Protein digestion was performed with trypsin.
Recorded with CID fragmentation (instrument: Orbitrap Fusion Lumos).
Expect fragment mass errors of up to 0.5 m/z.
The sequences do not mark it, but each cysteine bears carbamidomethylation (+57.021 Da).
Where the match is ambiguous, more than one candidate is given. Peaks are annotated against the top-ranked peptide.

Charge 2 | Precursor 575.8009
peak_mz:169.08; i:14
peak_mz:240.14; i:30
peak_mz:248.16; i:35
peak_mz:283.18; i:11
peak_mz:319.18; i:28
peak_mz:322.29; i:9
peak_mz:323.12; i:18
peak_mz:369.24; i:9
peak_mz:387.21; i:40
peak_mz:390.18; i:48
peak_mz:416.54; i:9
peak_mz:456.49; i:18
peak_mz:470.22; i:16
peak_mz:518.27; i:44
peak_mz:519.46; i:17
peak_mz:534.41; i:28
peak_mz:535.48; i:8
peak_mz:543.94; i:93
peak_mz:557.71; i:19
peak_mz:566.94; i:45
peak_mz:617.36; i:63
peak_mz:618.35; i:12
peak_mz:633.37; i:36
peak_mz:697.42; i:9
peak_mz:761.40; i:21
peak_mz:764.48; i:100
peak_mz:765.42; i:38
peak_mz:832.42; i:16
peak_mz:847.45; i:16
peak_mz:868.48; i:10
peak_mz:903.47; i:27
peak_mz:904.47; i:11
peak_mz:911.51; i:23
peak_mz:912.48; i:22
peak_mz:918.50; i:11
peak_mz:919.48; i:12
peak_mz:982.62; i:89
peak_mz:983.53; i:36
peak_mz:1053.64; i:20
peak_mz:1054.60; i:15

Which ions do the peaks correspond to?
- 248.16: y2 +TK
- 319.18: y3 +A
- 390.18: y4 +A
- 518.27: y5 +Q
- 617.36: y6 +V
- 764.48: y7 +F
- 911.51: y8 +M[+15.9949]
- 456.49: y8^2
- 982.62: y9 +A
- 1053.64: y10 +A
- 169.08: b2 +PA
- 240.14: b3 +A
- 387.21: b4 +M[+15.9949]
- 534.41: b5 +F
- 633.37: b6 +V
- 761.40: b7 +Q
- 832.42: b8 +A
- 903.47: b9 +A
- 369.24: b4-H2O
- 566.94: precursor-H2O^2
- 519.46: y5 isotope
- 535.48: b5 isotope
- 618.35: y6 isotope
- 765.42: y7 isotope
- 904.47: b9 isotope
- 983.53: y9 isotope
- 1054.60: y10 isotope

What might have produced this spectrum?
PAAM[+15.9949]FVQAATK (confidence 0.99)